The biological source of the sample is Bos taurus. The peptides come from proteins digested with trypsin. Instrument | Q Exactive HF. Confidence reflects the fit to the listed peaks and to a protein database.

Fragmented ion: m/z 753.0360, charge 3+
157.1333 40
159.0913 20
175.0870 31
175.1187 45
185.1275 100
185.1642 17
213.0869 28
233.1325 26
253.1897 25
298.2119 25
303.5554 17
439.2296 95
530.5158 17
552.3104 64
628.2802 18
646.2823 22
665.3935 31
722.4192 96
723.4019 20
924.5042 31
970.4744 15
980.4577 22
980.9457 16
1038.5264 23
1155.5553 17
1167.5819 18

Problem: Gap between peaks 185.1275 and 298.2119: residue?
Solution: It works out to 113.0844, which fits leucine or isoleucine (L/I) (residue mass 113.0841).

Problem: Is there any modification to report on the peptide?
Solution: Yes. The peptide carries the following: oxidation on M11 and oxidation on W14.

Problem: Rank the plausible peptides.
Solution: IAIPDFGTGAM(ox)ENW(ox)GLITYR
Confidence: 90%
Not ruled out: none in contention

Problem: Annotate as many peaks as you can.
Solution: a2+ at 157.1333, W immonium at 159.0913, y1+ at 175.1187, b2+ at 185.1275, int. PD at 213.0869, b3+ at 298.2119, y3+ at 439.2296, y4+ at 552.3104, y5+ at 665.3935, y6+ at 722.4192, y7+ at 924.5042, y17++ at 980.4577, y8+ at 1038.5264, y9+ at 1167.5819

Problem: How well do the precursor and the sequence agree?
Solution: Taking 753.0368 as the calculated m/z, the error equals -1.0 ppm.

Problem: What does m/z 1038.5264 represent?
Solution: The m/z 1038.5264 peak is y8+, meaning the last 8 residues (NWGLITYR), charge 1+.

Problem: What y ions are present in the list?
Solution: y1, y3, y4, y5, y6, y7, y8, y9 and y17.

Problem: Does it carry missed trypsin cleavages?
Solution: None present.